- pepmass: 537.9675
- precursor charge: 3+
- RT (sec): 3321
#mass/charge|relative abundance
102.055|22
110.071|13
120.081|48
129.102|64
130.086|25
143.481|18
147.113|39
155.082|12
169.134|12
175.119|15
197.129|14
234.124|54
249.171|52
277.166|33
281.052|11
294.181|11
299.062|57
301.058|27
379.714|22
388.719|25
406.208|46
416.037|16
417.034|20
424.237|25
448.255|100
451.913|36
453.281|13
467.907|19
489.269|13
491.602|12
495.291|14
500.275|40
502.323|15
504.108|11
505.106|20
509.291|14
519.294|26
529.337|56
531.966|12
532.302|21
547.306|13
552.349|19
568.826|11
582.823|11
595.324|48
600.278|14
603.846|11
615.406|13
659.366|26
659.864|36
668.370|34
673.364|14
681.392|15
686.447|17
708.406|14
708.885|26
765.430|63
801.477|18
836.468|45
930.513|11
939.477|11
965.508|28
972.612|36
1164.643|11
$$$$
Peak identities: y4 at 448.255, y1-H2O at 129.102, y7 at 765.430, a2 at 249.171, Imm-F at 120.081, y5 at 595.324, b3 at 406.208, y8 at 836.468, internal ELKE at 500.275, y1 at 147.113, b12 2+ at 659.864, y12 2+ at 668.370, b2 at 277.166, y9 at 965.508, y12-H2O 2+ at 659.366, b4 at 519.294, y1-NH3 at 130.086, b7 2+ at 424.237, b6 2+ at 388.719, Imm-E at 102.055, b6-H2O 2+ at 379.714, p-H2O 3+ M+1 at 532.302, b9 2+ at 509.291, y6 at 708.406, Imm-H at 110.071, y10 2+ at 547.306, internal PG at 155.082, p-H2O 3+ at 531.966, y13 3+ at 491.602, b10 2+ at 582.823, y11 2+ at 603.846, y2 at 294.181, b10 at 1164.643
Matches:
1. (+26)-LHELKEAGLFPGFK: 0.90
Monoisotopic mass: 1610.8821 Da | Precursor error: -0.9 ppm | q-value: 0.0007 | Order not shown by the fragments: P11-G12

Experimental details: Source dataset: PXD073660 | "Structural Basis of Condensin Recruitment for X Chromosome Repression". In terms of species, the sample is from Caenorhabditis elegans. Experimental condition: treatment: BS3 cross-linking; dose: 0.5 mM BS3; extract: in-gel trypsin digest of cross-linked bands. Proteolytic enzyme: trypsin. The instrument used was Orbitrap Ascend.